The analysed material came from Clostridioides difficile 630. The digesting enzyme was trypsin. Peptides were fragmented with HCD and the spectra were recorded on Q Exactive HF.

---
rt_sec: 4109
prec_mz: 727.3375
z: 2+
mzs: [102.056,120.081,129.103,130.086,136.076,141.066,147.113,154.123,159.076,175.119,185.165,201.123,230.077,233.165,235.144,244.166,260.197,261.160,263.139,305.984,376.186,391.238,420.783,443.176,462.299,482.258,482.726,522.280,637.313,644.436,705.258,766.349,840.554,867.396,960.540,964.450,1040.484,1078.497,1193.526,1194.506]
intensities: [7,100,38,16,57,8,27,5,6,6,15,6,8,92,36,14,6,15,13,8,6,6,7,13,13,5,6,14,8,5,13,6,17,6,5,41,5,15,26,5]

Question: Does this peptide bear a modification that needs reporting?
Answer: Negative.

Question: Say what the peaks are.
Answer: 102.056 is E immonium; 120.081 is F immonium; 129.103 is y1-H2O; 130.086 is y1-NH3; 147.113 is y1; 230.077 is int. DN; 233.165 is a2; 260.197 is y2; 261.160 is b2; 376.186 is b3; 391.238 is y3; 443.176 is int. PTED; 482.726 is y8 2+; 522.280 is y4; 637.313 is y5; 705.258 is int. PTEDMM; 766.349 is y6; 867.396 is y7; 964.450 is y8; 1078.497 is y9; 1193.526 is y10

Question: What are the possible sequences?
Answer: FIDNPTEDMMIK, probability 0.99

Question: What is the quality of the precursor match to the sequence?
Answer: The expected m/z is 727.3387, making the error -1.7 ppm.